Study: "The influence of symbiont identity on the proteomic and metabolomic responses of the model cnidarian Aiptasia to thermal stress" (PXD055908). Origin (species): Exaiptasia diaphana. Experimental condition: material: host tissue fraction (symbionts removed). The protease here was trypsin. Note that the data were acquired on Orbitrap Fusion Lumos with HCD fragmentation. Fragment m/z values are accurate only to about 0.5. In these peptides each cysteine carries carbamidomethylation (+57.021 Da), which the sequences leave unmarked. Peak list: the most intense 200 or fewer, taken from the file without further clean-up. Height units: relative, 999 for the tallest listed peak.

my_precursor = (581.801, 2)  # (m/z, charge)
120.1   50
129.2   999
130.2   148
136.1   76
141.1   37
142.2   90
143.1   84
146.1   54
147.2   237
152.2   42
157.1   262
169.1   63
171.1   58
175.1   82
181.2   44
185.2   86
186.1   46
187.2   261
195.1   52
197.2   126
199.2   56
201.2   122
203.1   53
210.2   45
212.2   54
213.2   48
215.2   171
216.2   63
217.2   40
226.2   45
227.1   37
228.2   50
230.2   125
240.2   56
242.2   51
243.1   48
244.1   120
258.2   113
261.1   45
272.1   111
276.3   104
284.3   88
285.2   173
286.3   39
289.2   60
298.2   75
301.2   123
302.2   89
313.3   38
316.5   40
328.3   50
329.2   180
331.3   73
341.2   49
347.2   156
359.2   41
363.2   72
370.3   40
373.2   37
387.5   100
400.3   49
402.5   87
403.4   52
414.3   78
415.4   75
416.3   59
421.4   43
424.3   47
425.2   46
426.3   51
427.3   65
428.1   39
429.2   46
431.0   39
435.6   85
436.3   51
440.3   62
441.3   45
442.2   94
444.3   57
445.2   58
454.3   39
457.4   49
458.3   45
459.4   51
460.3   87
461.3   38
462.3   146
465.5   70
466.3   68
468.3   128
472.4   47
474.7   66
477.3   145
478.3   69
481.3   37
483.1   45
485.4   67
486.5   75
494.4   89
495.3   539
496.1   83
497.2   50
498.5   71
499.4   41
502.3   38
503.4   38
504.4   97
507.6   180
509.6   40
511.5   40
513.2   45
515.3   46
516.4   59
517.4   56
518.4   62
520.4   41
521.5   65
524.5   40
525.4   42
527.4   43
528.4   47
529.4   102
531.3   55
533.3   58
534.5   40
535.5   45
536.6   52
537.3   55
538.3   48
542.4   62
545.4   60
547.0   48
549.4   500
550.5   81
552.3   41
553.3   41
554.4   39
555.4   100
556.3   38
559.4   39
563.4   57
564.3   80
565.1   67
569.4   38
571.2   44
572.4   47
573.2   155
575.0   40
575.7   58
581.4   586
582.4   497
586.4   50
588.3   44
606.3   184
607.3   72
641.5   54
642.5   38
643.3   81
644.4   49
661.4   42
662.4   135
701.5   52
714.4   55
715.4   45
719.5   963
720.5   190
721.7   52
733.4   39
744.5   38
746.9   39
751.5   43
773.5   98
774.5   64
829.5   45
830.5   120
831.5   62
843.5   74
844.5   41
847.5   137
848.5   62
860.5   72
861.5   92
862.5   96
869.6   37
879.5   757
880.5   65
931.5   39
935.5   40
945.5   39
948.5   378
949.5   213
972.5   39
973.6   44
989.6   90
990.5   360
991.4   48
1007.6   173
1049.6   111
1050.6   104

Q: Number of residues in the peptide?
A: 10 amino acid residues.

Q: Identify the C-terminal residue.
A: Lysine, i.e. K.

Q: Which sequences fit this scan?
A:
1. LTTQLENSEK (high, 99%)

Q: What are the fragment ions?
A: y1-H2O at 129.2; y6 at 719.5; y8 at 948.5; a2 at 187.2; y1 at 147.2; y8 13C at 949.5; y6 13C at 720.5; y5 at 606.3; b2 at 215.2; y4 at 477.3; y7 at 847.5; b2-H2O at 197.2; y7-NH3 at 830.5; y2-H2O at 258.2; y9 at 1049.6; y2 at 276.3; a5 at 529.4; y4-NH3 at 460.3; b3-H2O at 298.2; y5 13C at 607.3; y3 at 363.2; b4-NH3 at 427.3; y7 13C at 848.5; y7-NH3 13C at 831.5; b4 at 444.3; b4-H2O at 426.3; y7-H2O at 829.5; y5-H2O at 588.3

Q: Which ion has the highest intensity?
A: The annotation at m/z 129.2 is y1-H2O, which stands for the last residue (K), charge 1+ after loss of water.

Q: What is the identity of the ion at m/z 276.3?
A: m/z 276.3 is y2: the last 2 residues (EK), charge 1+.

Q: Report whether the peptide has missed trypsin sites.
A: Count: 0.